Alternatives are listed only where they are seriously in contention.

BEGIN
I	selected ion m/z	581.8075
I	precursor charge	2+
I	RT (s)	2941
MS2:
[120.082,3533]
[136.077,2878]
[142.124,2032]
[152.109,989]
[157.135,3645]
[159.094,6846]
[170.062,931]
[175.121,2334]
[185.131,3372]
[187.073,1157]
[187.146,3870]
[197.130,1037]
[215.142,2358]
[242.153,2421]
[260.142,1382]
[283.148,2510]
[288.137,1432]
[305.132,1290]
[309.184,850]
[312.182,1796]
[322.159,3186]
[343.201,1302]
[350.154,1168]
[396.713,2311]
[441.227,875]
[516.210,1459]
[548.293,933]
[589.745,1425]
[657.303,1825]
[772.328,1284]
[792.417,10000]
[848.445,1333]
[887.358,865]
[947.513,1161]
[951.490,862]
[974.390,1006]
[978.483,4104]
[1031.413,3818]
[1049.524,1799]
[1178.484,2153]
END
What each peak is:
175.121  y1
548.293  y4
792.417  y6
396.713  y6++
978.483  y8
1049.524  y9
185.131  b2
242.153  b3
157.135  a2
120.082  imm F
Assignment: LAGEPFMIER, 0.99
Modifications: none | Elemental formula: C52H83N13O15S | Explained intensity: 38% | Bonds covered: 6 of 9
Apparently also in the isolation window: LTWYFGSDDSEEHR, 3+, precursor 581.26. Ions: b2 215.142, y2 312.182, y3 441.227, y5 657.303, y6 772.328, y7 887.358, y8 974.390, y9 1031.413, y10 1178.484

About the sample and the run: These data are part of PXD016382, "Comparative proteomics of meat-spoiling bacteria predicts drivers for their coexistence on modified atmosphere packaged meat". Sample details: material: bacterial cells; medium: meat simulation medium; time: exponential growth phase. Enzyme: trypsin. Acquired on Q Exactive HF-X with HCD.